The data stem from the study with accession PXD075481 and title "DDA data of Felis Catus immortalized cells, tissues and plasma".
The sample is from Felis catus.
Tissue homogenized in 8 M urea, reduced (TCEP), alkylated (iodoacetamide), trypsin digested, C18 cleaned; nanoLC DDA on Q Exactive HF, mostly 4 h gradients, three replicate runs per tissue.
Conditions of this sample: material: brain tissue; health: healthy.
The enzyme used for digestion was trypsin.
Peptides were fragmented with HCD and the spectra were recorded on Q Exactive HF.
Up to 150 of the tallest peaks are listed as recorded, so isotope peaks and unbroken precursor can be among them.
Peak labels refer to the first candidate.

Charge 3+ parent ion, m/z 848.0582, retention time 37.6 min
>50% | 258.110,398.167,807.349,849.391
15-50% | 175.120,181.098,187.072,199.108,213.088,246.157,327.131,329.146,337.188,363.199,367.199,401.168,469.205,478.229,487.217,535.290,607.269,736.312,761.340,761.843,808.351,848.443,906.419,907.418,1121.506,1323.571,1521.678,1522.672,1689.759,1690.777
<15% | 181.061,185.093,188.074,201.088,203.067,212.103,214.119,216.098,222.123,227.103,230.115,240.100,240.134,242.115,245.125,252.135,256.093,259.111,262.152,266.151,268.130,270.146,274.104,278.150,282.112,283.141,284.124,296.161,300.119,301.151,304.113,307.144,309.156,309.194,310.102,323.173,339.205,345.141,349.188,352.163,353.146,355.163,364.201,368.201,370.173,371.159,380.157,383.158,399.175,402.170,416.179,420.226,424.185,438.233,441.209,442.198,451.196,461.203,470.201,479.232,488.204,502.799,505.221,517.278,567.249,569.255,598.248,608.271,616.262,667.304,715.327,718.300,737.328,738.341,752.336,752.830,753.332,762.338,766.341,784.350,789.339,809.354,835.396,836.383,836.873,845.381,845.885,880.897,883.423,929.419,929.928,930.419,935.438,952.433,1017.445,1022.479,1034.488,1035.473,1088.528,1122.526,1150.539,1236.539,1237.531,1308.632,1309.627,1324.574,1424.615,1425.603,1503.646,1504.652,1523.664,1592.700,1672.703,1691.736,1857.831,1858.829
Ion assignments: 175.120 -> y1, 262.152 -> y2, 363.199 -> y3, 478.229 -> y4, 607.269 -> y5, 736.312 -> y6, 807.349 -> y7, 906.419 -> y8, 1034.488 -> y9, 1121.506 -> y10, 1236.539 -> y11, 1323.571 -> y12, 1424.615 -> y13, 1521.678 -> y14, 761.340 -> y14++, 1592.700 -> y15, 1689.759 -> y16, 845.381 -> y16++, 880.897 -> y17++, 1857.831 -> y18, 929.419 -> y18++, 187.072 -> b2, 258.110 -> b3, 329.146 -> b4, 416.179 -> b5, 487.217 -> b6, 245.125 -> y2-NH3, 461.203 -> y4-NH3, 718.300 -> y6-H2O, 789.339 -> y7-H2O, 1017.445 -> y9-NH3, 1503.646 -> y14-H2O, 1504.652 -> y14-NH3, 752.336 -> y14-H2O++, 752.830 -> y14-NH3++, 836.383 -> y16-H2O++, 836.873 -> y16-NH3++, 240.100 -> b3-H2O, 398.167 -> b5-H2O, 469.205 -> b6-H2O, 667.304 -> b8-H2O, 835.396 -> b10-H2O, 230.115 -> a3, 301.151 -> a4, 181.098 -> int PT-H2O, 199.108 -> int PT, 201.088 -> int AE, 203.067 -> int SD, 214.119 -> int AAA, 216.098 -> int SQ, 240.134 -> int APA, 252.135 -> int APT-H2O, 266.151 -> int PAP, 270.146 -> int APT, 278.150 -> int PTP-H2O, 296.161 -> int PTP, 304.113 -> int TSD, 337.188 -> int PAPA, 367.199 -> int APTP, 401.168 -> int PTSD, 488.204 -> int PTSDS, 535.290 -> int PTPAPA, 569.255 -> int PAPTSD, 616.262 -> int PTSDSQ, 188.074 -> b2 13C, 259.111 -> b3 13C, 364.201 -> y3 13C, 368.201 -> int APTP 13C, 399.175 -> b5-H2O 13C, 402.170 -> int PTSD 13C, 479.232 -> y4 13C, 608.271 -> y5 13C, 753.332 -> y14-NH3++ 13C, 761.843 -> y14++ 13C, 762.338 -> y14++ 13C2, 808.351 -> y7 13C, 809.354 -> y7 13C2, 845.885 -> y16++ 13C, 907.418 -> y8 13C, 1324.574 -> y12 13C, 1522.672 -> y14 13C, 1523.664 -> y14 13C2, 1690.777 -> y16 13C, 1858.829 -> y18 13C
Best match: DAAASAPTPAPAPTSDSQVAEEDTSR (almost certain)
Mods: none
Monoisotopic mass: 2541.1467 Da
Precursor error: +2.4 ppm
Bonds covered: 23 of 25
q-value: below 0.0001